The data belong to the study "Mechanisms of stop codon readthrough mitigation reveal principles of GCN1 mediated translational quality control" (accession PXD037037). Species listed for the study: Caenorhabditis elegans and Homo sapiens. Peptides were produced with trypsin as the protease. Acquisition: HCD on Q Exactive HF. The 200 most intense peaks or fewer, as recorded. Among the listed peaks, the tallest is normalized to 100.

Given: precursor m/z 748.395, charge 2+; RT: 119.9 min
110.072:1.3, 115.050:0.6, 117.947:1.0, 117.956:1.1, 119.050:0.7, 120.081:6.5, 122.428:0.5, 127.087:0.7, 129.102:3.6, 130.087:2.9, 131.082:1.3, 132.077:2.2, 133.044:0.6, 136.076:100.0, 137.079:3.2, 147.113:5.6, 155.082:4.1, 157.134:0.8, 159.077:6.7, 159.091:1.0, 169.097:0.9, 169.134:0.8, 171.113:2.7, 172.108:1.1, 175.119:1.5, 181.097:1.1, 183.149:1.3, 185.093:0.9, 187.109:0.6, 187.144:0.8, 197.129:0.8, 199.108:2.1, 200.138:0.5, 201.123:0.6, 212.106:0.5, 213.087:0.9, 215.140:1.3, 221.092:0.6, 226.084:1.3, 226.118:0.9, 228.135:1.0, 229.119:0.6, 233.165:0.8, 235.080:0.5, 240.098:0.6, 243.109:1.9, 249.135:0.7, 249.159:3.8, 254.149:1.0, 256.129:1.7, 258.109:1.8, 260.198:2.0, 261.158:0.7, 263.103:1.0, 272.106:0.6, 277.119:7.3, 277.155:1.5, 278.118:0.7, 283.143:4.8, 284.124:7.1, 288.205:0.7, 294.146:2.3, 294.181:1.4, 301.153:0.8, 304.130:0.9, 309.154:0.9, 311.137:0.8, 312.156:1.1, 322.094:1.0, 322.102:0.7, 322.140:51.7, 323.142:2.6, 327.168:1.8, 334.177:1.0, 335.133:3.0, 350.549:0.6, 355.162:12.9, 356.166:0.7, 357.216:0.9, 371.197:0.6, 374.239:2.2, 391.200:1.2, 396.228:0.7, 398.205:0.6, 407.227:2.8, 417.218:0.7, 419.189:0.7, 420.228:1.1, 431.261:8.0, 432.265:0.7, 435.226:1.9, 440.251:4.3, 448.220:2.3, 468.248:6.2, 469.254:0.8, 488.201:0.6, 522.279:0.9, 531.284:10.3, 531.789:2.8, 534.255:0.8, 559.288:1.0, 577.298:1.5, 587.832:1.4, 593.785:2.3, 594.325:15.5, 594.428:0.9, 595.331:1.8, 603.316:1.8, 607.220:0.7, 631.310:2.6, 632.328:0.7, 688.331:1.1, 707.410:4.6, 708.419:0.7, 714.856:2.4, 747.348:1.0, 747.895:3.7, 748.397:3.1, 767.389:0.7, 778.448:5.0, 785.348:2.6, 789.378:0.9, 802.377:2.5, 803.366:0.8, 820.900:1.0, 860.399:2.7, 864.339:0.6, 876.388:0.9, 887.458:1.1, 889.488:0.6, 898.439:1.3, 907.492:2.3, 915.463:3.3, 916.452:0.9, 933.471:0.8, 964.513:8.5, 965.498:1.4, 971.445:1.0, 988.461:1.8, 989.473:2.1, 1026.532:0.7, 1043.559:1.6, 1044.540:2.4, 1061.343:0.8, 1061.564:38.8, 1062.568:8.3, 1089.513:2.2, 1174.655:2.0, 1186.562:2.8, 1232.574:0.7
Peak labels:
147.113: y1
260.198: y2
374.239: y3
431.261: y4
594.325: y5
707.410: y6
778.448: y7
907.492: y8
964.513: y9
1061.564: y10
531.284: y10(2+)
1174.655: y11
587.832: y11(2+)
159.077: b2
322.140: b3
435.226: b4
789.378: b8
129.102: y1-H2O
130.087: y1-NH3
357.216: y3-NH3
577.298: y5-NH3
889.488: y8-H2O
1043.559: y10-H2O
1044.540: y10-NH3
522.279: y10-H2O(2+)
304.130: b3-H2O
417.218: b4-H2O
131.082: a2
294.146: a3
407.227: a4
748.397: prec(2+)
127.087: int PG-CO
155.082: int PG
200.138: int NL-CO
221.092: int GY
228.135: int NL
240.098: int GEA-H2O
249.159: int YL-CO
258.109: int GEA
277.155: int YL
284.124: int PGE
334.177: int GYL
335.133: int YGN
355.162: int PGEA
448.220: int IYGN
468.248: int PGEAI
631.310: int PGEAIY
136.076: immonium Y
137.079: immonium Y iso1
323.142: b3 iso1
356.166: int PGEA iso1
432.265: y4 iso1
469.254: int PGEAI iso1
531.789: y10(2+) iso1
595.331: y5 iso1
708.419: y6 iso1
1062.568: y10 iso1
Top hit: TGYLPGEAIYGNLK, probability 99%
Explained intensity: 74% | Cleavages seen: 12 of 13 | Measured neutral mass: 1494.775 Da